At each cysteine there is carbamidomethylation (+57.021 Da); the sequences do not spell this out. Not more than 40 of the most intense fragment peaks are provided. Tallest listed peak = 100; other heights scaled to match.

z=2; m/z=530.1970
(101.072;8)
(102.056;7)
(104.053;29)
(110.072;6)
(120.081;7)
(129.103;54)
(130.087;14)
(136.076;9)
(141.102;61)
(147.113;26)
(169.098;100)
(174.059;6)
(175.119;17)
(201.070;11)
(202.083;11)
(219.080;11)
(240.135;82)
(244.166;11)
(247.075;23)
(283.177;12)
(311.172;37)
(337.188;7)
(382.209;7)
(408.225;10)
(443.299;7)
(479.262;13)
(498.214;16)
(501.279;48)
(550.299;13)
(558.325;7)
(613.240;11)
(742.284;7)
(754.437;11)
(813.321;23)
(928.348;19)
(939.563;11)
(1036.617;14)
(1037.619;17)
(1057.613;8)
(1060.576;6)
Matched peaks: 102.056: Imm-E, 104.053: Imm-M, 136.076: Imm-Y, 175.119: y1, 219.080: a2, 247.075: b2, 498.214: y3, 613.240: y4, 742.284: y5, 813.321: y6, 928.348: y7
Candidates:
  MDAEDYCR, probability 0.99
Formula: C41H62N12O17S2 | Calculated mass: 1058.3797 Da | Precursor error: -0.3 ppm | Matched intensity: 22% | From protein: Coiled-coil domain-containing protein 106 (Ccdc106, Q3ULM0) | Location: 102-109 | Taxon: Mus musculus | Order not fixed by the main ion series: Y6-C7

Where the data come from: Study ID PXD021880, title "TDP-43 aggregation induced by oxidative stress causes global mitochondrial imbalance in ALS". The biological material was derived from Mus musculus. Cleavage enzyme: trypsin. Data acquired on Q Exactive HF. Fragment peaks have been charge-reduced to 1+ wherever their charge could be determined.